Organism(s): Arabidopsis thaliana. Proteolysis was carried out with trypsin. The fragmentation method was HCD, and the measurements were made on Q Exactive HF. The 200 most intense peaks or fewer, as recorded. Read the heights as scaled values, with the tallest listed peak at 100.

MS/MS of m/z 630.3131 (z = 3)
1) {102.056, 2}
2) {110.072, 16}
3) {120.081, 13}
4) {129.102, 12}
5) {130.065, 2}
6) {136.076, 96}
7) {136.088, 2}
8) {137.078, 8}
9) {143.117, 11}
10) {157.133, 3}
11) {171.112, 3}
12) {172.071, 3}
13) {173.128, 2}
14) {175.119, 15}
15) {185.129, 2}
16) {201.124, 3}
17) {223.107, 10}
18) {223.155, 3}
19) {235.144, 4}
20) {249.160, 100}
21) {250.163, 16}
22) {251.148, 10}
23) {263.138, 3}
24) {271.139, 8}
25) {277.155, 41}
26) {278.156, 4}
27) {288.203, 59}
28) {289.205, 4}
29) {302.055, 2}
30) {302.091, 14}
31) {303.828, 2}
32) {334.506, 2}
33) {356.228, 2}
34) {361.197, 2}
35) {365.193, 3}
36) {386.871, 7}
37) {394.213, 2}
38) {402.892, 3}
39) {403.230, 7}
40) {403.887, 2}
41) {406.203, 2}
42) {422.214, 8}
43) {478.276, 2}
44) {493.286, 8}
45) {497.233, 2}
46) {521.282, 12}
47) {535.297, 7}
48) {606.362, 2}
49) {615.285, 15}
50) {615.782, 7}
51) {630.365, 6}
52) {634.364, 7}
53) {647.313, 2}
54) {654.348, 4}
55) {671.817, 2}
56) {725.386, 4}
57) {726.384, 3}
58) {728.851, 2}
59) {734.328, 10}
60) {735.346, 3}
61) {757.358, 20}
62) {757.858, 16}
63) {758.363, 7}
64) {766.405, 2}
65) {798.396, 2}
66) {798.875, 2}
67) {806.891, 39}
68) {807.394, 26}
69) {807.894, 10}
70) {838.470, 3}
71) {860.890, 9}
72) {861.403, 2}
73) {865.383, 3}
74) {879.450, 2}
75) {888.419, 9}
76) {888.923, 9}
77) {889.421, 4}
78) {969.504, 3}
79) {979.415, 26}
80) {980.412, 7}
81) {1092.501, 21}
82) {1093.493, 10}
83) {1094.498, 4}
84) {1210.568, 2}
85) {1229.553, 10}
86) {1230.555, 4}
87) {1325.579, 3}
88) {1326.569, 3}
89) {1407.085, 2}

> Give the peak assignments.
| m/z | ion |
|---|---|
| 175.12 | y1 |
| 288.20 | y2 |
| 403.23 | y3 |
| 734.33 | y6 |
| 979.42 | y8 |
| 1092.50 | y9 |
| 1229.55 | y10 |
| 615.29 | y10++ |
| 728.85 | y12++ |
| 757.36 | y13++ |
| 806.89 | y14++ |
| 888.42 | y15++ |
| 277.16 | b2 |
| 735.35 | b13-NH3++ |
| 249.16 | a2 |
| 172.07 | GN internal |
| 223.16 | LH-CO internal |
| 235.14 | YV-CO internal |
| 251.15 | LH internal |
| 263.14 | YV internal |
| 271.14 | VGN internal |
| 365.19 | NLH internal |
| 422.21 | GNLH internal |
| 478.28 | NLHI internal |
| 102.06 | immonium E |
| 110.07 | immonium H |
| 136.08 | immonium Y |
| 137.08 | immonium Y isotope |
| 250.16 | a2 isotope |
| 278.16 | b2 isotope |
| 289.21 | y2 isotope |
| 615.78 | y10++ isotope |
| 757.86 | y13++ isotope |
| 758.36 | y13++ 2nd isotope |
| 807.39 | y14++ isotope |
| 807.89 | y14++ 2nd isotope |
| 888.92 | y15++ isotope |
| 889.42 | y15++ 2nd isotope |
| 980.41 | y8 isotope |
| 1230.56 | y10 isotope |

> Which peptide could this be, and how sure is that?
LYVGNLHINMSEDDLR (high)

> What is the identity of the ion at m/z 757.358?
m/z 757.358 is labelled y13++, which refers to the last 13 residues (GNLHINMSEDDLR), charge 2+.